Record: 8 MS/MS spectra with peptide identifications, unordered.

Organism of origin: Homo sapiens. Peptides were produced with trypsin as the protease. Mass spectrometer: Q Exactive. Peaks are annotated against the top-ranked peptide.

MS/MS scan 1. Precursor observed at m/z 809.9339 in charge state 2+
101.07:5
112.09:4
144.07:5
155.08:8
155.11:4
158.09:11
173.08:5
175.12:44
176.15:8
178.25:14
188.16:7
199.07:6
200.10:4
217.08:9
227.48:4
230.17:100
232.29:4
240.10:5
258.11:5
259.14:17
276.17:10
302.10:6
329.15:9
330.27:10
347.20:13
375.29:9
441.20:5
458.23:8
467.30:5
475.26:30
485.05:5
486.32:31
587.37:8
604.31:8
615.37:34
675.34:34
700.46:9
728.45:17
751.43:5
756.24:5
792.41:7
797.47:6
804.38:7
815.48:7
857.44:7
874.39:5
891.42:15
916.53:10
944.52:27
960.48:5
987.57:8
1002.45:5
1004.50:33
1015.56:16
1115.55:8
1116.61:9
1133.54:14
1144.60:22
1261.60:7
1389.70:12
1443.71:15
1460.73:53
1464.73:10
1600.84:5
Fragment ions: 175.12 -> y1 +R | 276.17 -> y2 +T | 347.20 -> y3 +A | 475.26 -> y4 +Q | 604.31 -> y5 +E | 675.34 -> y6 +A | 804.38 -> y7 +E | 891.42 -> y8 +S | 1004.50 -> y9 +L | 1133.54 -> y10 +E | 1261.60 -> y11 +Q | 486.32 -> b2 +K[+229.1629]Q | 615.37 -> b3 +E | 728.45 -> b4 +L | 815.48 -> b5 +S | 944.52 -> b6 +E | 1015.56 -> b7 +A | 1144.60 -> b8 +E | 259.14 -> y2-17 | 458.23 -> y4-17 | 874.39 -> y8-17 | 797.47 -> b5-18 | 330.27 -> a1 | 587.37 -> a3 | 700.46 -> a4 | 916.53 -> a6 | 987.57 -> a7 | 1116.61 -> a8 | 199.07 -> int SE-18 | 200.10 -> int QA | 217.08 -> int SE | 240.10 -> int QE-18 | 258.11 -> int QE | 329.15 -> int AEQ | 101.07 -> Imm-Q | 112.09 -> Imm-R-17 | 230.17 -> cleaved tag
ID: K[+229.1629]QELSEAEQATR (0.95); or [+229.1629]-KQELSEAEQATR (0.05)
Modified residues: a TMT 6/10/11-plex tag on K1; Molecular formula: C64[13C]4H116N19[15N]O25; Intensity explained: 72%; Species: Homo sapiens; Measured neutral mass: 1617.853 Da

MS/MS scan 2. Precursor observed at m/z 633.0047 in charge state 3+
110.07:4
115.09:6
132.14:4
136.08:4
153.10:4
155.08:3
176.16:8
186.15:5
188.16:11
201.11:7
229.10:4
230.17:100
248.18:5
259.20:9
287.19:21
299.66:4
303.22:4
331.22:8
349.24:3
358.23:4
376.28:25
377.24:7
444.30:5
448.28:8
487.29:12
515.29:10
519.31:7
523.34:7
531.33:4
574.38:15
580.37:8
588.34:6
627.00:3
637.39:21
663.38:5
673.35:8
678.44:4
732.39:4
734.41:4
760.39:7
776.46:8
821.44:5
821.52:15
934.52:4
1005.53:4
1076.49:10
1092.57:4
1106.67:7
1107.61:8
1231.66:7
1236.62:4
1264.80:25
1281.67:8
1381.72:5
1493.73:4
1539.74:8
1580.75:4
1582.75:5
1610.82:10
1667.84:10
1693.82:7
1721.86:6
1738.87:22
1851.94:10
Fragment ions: 376.28 -> y1 +K[+229.1629] | 523.34 -> y2 +F | 580.37 -> y3 +G | 637.39 -> y4 +G | 821.52 -> y5 +R[+28.0313] | 1281.67 -> y11 | 1610.82 -> y14 +PMT | 287.19 -> b1 +[+229.1629]-G | 515.29 -> b3 +PM | 673.35 -> b5 +TG | 760.39 -> b6 +S | 1076.49 -> b10 | 259.20 -> a1 | 487.29 -> a3 | 732.39 -> a6 | 627.00 -> precursor-18(3+) | 230.17 -> cleaved tag
ID: [+229.1629]-GPMTGSSGGDR[+28.0313]GGFK[+229.1629] (0.90)
Modified residues: a TMT 6/10/11-plex tag on the N-terminus, dimethylation on R11 and a TMT 6/10/11-plex tag on K15; Molecular formula: C75[13C]8H135N21[15N]2O25S; Intensity explained: 47%; Species: Homo sapiens; Measured neutral mass: 1895.992 Da

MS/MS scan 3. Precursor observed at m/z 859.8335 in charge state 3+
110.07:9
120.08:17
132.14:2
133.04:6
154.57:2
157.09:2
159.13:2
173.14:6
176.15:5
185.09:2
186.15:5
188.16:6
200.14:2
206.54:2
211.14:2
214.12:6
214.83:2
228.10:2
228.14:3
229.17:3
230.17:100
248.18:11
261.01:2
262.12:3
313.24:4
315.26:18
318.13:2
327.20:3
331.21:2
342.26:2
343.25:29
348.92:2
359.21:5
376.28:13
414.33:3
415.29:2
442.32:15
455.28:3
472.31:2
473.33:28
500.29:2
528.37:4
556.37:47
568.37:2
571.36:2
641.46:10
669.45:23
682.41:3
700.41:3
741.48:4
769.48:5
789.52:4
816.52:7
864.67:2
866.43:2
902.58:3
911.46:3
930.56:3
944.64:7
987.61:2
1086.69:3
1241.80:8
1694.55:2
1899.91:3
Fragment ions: 376.28 -> y1 +K[+229.1629] | 473.33 -> y2 +P | 944.64 -> y5 +GGK[+229.1629] | 1241.80 -> y8 +PSL | 343.25 -> b1 +[+229.1629]-I | 442.32 -> b2 +V | 556.37 -> b3 +N | 669.45 -> b4 +I | 816.52 -> b5 +F | 930.56 -> b6 +N | 315.26 -> a1 | 414.33 -> a2 | 528.37 -> a3 | 641.46 -> a4 | 200.14 -> int NI-28 | 214.12 -> int VN | 228.14 -> int NI | 262.12 -> int FN | 327.20 -> int VNI | 415.29 -> int GK[+229.1629] | 472.31 -> int GGK[+229.1629] | 769.48 -> int PSLGGK[+229.1629] | 120.08 -> Imm-F | 133.04 -> Imm-C(cam) | 230.17 -> cleaved tag
ID: [+229.1629]-IVNIFNGTSC[+57.0215]PSLGGK[+229.1629]PK[+229.1629] as its M+1 isotope (0.99)
Modified residues: a TMT 6/10/11-plex tag on the N-terminus, carbamidomethylation on C10, a TMT 6/10/11-plex tag on K16 and a TMT 6/10/11-plex tag on K18; Molecular formula: C107[13C]12H197N26[15N]3O31S; Intensity explained: 75%; Species: Homo sapiens; Measured neutral mass: 2576.479 Da (M+1 peak)

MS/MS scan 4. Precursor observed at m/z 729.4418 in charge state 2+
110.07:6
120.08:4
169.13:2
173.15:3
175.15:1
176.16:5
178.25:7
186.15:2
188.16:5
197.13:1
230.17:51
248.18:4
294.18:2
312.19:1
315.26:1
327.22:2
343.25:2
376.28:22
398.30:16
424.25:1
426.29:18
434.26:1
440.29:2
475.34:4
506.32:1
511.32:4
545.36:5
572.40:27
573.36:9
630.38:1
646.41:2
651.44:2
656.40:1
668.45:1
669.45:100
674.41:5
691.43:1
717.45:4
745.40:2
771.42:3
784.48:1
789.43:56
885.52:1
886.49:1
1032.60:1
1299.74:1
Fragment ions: 376.28 -> y1 +K[+229.1629] | 475.34 -> y2 +V | 572.40 -> y3 +P | 669.45 -> y4 +P | 784.48 -> y5 +D | 885.52 -> y6 +T | 1032.60 -> y7 +F | 327.22 -> b1 +[+229.1629]-P | 426.29 -> b2 +V | 573.36 -> b3 +F | 674.41 -> b4 +T | 789.43 -> b5 +D | 886.49 -> b6 +P | 651.44 -> y4-18 | 434.26 -> y6-18(2+) | 656.40 -> b4-18 | 771.42 -> b5-18 | 398.30 -> a2 | 545.36 -> a3 | 646.41 -> a4 | 197.13 -> int PV | 294.18 -> int PPV | 120.08 -> Imm-F | 230.17 -> cleaved tag
ID: [+229.1629]-PVFTDPPVK[+229.1629] (0.99)
Modified residues: a TMT 6/10/11-plex tag on the N-terminus and a TMT 6/10/11-plex tag on K9; Molecular formula: C64[13C]8H114N12[15N]2O17; Intensity explained: 86%; Species: Homo sapiens; Measured neutral mass: 1456.869 Da

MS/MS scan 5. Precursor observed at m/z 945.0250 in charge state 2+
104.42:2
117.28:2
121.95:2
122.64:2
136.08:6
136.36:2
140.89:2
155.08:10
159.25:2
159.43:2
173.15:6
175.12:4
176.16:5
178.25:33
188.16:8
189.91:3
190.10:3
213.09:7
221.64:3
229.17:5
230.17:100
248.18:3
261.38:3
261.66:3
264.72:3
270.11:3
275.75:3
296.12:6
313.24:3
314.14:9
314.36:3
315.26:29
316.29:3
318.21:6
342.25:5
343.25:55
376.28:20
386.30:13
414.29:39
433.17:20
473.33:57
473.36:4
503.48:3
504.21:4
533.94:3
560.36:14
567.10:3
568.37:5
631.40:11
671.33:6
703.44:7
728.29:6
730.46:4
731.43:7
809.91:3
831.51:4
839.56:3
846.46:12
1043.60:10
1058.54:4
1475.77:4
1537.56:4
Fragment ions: 376.28 -> y1 +K[+229.1629] | 473.33 -> y2 +P | 560.36 -> y3 +S | 631.40 -> y4 +A | 730.46 -> y5 +V | 831.51 -> y6 +T | 1043.60 -> y8 +PD | 1475.77 -> y12 | 343.25 -> b1 +[+229.1629]-L | 414.29 -> b2 +A | 568.37 -> b4 +PG | 731.43 -> b5 +Y | 846.46 -> b6 +D | 1058.54 -> b8 +PD | 315.26 -> a1 | 386.30 -> a2 | 703.44 -> a5 | 155.08 -> int PG | 213.09 -> int DP | 296.12 -> int PDT-18 | 314.14 -> int PDT | 433.17 -> int PGYD | 136.08 -> Imm-Y | 230.17 -> cleaved tag
ID: [+229.1629]-LAPGYDPDTVASPK[+229.1629] (0.99)
Modified residues: a TMT 6/10/11-plex tag on the N-terminus and a TMT 6/10/11-plex tag on K14; Molecular formula: C80[13C]8H139N17[15N]2O26; Intensity explained: 74%; Species: Homo sapiens; Measured neutral mass: 1888.035 Da

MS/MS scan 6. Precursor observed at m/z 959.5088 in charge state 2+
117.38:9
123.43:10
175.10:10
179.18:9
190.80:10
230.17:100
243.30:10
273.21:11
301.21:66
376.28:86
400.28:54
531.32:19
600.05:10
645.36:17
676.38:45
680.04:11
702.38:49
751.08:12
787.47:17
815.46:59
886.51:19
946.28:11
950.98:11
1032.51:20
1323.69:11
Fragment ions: 376.28 -> y1 +K[+229.1629] | 676.38 -> y4 +GQD | 1032.51 -> y8 | 301.21 -> b1 +[+229.1629]-A | 400.28 -> b2 +V | 531.32 -> b3 +M | 645.36 -> b4 +N | 702.38 -> b5 +G | 815.46 -> b6 +L | 886.51 -> b7 +A | 273.21 -> a1 | 787.47 -> a6 | 230.17 -> cleaved tag
ID: [+229.1629]-AVMNGLAPGSN[+0.9840]GQDK[+229.1629] (0.90)
Modified residues: a TMT 6/10/11-plex tag on the N-terminus, deamidation on N11 and a TMT 6/10/11-plex tag on K15; Molecular formula: C75[13C]8H138N20[15N]2O27S; Intensity explained: 82%; Species: Homo sapiens; Measured neutral mass: 1917.003 Da

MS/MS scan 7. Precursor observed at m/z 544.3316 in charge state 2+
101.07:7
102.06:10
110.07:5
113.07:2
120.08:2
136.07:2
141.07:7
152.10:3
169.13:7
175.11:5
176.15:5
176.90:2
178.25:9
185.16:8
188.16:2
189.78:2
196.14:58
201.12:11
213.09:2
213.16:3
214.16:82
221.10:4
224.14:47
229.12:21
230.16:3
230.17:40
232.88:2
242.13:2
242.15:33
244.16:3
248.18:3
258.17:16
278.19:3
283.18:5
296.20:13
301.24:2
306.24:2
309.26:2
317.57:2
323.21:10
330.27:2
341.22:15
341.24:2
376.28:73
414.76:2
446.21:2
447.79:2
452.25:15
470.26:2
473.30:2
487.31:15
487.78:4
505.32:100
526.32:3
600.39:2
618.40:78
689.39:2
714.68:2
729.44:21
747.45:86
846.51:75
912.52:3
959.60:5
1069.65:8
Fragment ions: 376.28 -> y1 +K[+229.1629] | 505.32 -> y2 +E | 618.40 -> y3 +I | 747.45 -> y4 +E | 846.51 -> y5 +V | 959.60 -> y6 +L | 242.15 -> b2 +QL | 341.22 -> b3 +V | 470.26 -> b4 +E | 487.31 -> y2-18 | 600.39 -> y3-18 | 729.44 -> y4-18 | 224.14 -> b2-18 | 323.21 -> b3-18 | 452.25 -> b4-18 | 101.07 -> a1 | 214.16 -> a2 | 185.16 -> int LV-28 | 201.12 -> int VE-28 | 213.16 -> int LV | 229.12 -> int VE | 102.06 -> Imm-E | 230.17 -> cleaved tag
ID: QLVEIEK[+229.1629] (0.98)
Modified residues: a TMT 6/10/11-plex tag on K7; Molecular formula: C46[13C]4H87N10[15N]O15; Intensity explained: 79%; Measured neutral mass: 1086.649 Da

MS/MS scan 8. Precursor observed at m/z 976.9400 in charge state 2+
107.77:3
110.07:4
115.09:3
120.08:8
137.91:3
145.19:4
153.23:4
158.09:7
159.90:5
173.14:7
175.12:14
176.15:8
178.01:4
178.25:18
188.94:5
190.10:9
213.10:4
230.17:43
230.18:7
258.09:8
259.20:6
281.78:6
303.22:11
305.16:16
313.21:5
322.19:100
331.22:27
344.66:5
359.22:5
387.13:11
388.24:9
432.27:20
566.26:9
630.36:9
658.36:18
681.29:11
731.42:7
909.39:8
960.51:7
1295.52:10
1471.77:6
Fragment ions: 175.12 -> y1 +R | 322.19 -> y2 +F | 566.26 -> y4 +ED | 681.29 -> y5 +D | 909.39 -> y7 +LD | 1295.52 -> y10 +PC[+57.0215]E | 331.22 -> b1 +[+229.1629]-T | 432.27 -> b2 +T | 658.36 -> b4 +PE | 305.16 -> y2-17 | 303.22 -> a1 | 630.36 -> a4 | 258.09 -> int PC[+57.0215] | 387.13 -> int EPC[+57.0215] | 120.08 -> Imm-F | 230.17 -> cleaved tag
ID: [+229.1629]-TTPEPC[+57.0215]ELDDEDFR (0.99)
Modified residues: a TMT 6/10/11-plex tag on the N-terminus and carbamidomethylation on C6; Molecular formula: C79[13C]4H126N19[15N]O32S; Intensity explained: 68%; Species: Homo sapiens; Measured neutral mass: 1951.865 Da